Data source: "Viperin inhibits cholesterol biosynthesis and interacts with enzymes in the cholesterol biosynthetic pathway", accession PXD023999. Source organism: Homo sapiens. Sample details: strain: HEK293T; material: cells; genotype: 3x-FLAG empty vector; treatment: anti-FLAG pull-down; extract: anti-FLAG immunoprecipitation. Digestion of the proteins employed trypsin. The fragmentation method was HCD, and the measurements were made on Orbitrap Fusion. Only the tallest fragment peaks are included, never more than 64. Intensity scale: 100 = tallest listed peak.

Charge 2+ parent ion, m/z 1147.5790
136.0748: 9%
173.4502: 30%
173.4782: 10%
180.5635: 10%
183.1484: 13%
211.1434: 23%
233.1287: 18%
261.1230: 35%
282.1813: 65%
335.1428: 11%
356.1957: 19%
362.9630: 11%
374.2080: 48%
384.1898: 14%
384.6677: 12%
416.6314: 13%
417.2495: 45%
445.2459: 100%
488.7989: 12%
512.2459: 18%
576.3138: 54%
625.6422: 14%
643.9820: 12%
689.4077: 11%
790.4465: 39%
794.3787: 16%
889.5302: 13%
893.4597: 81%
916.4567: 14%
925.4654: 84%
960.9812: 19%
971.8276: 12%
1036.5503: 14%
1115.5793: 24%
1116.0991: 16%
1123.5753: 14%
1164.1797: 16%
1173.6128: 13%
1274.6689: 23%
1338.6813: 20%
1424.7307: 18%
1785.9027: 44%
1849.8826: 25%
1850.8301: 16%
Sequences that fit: {"YPLAPGSAAQTNSM[+15.9949]VTLGC[+57.0215]LVK": "90%"}
Calculated monoisotopic mass: 2293.1446 Da
Share of listed intensity explained: 73%
Backbone bonds with an ion: 10 of 21
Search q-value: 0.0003
Observed mass: 2293.143 Da
Specificity: one end was not made by the enzyme
Peak labels: y5 (576.3138) | y6 (689.4077) | y7 (790.4465) | y8 (889.5302) | y9 (1036.5503) | y10 (1123.5753) | y12 (1338.6813) | y18 (1849.8826) | y18²⁺ (925.4654) | y19²⁺ (960.9812) | b2 (261.1230) | b3 (374.2080) | b4 (445.2459) | y18-CH4SO²⁺ (893.4597) | y18-H2O²⁺ (916.4567) | b3-H2O (356.1957) | a2 (233.1287) | a4 (417.2495) | prec-CH4SO²⁺ (1115.5793) | internal PL-CO (183.1484) | internal PL (211.1434) | internal PLA (282.1813) | internal PGSAA (384.1898) | internal PGSAAQ (512.2459) | imm(Y) (136.0748)